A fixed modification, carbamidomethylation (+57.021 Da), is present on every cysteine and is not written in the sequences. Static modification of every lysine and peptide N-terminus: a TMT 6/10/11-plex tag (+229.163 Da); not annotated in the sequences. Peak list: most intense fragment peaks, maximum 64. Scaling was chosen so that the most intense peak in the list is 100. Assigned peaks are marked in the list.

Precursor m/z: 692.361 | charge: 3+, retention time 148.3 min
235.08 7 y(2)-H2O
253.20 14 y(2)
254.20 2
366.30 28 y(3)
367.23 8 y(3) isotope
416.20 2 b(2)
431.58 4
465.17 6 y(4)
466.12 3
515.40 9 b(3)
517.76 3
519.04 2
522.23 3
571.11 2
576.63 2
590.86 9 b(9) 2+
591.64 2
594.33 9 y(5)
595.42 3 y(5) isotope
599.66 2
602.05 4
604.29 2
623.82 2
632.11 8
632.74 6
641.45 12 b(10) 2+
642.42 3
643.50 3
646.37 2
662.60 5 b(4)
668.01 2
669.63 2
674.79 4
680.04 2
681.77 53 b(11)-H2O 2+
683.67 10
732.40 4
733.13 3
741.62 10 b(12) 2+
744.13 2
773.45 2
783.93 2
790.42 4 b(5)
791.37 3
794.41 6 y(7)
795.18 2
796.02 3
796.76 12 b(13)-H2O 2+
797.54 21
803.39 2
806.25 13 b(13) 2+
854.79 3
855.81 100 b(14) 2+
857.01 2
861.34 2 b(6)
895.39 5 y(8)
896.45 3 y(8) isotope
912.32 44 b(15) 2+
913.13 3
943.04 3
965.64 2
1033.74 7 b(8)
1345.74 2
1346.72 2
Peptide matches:
1. DAVFQAGDFTVTEVLPH | 0.99
Modified residues: only the fixed ones
Monoisotopic mass: 2074.0574 Da
Backbone bonds with an ion: 12 of 16
Protein: Ion-transporting P-type ATPase (PAPYR_2775, A0ABQ8UP26)
Organism: Paratrimastix pyriformis
Measured neutral mass: 2074.061 Da
Termini: one end was not made by the enzyme

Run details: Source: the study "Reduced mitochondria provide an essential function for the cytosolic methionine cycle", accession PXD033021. The analysed material came from Paratrimastix pyriformis. Recorded for this sample: material: cells; tmt channels: differential centrifugation subcellular fractions (LOPIT). For digestion, trypsin was used. Acquired on Orbitrap Fusion with CID. MS2 resolution: low (0.5 m/z tolerance).